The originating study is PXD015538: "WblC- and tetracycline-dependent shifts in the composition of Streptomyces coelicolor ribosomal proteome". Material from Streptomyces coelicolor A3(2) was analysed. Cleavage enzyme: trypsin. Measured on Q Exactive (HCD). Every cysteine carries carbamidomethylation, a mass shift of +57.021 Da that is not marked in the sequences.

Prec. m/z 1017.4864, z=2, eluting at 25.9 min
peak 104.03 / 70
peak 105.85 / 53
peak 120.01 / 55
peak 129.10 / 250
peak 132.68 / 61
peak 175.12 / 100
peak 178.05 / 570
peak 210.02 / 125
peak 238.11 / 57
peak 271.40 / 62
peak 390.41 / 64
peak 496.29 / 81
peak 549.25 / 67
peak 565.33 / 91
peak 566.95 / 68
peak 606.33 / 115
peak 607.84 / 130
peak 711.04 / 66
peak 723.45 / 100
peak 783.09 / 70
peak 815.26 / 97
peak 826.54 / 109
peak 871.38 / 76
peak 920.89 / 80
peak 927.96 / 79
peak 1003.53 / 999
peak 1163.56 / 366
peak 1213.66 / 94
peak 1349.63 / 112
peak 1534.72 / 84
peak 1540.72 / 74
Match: KAGNENAWCPPNAQHALR [0.90]
Modified residues: only the fixed ones; Molecular formula: C86H132N30O26S; Calculated monoisotopic mass: 2032.9650 Da; Matched intensity: 41%; Bonds covered: 6 of 17; Source protein: Oxidoreductase (SCO3092, Q8CJX7); Position in protein: 290-307; Species: Streptomyces coelicolor; Observed mass: 2032.958 Da
Peak identities:
peak 104.03 / 70 ?
peak 105.85 / 53 ?
peak 120.01 / 55 ?
peak 129.10 / 250 ?
peak 132.68 / 61 ?
peak 175.12 / 100 y1
peak 178.05 / 570 ?
peak 210.02 / 125 ?
peak 238.11 / 57 ?
peak 271.40 / 62 ?
peak 390.41 / 64 ?
peak 496.29 / 81 y4
peak 549.25 / 67 ?
peak 565.33 / 91 ?
peak 566.95 / 68 ?
peak 606.33 / 115 ?
peak 607.84 / 130 ?
peak 711.04 / 66 ?
peak 723.45 / 100 ?
peak 783.09 / 70 ?
peak 815.26 / 97 ?
peak 826.54 / 109 ?
peak 871.38 / 76 b8
peak 920.89 / 80 ?
peak 927.96 / 79 ?
peak 1003.53 / 999 y9
peak 1163.56 / 366 y10
peak 1213.66 / 94 ?
peak 1349.63 / 112 y11
peak 1534.72 / 84 y13
peak 1540.72 / 74 ?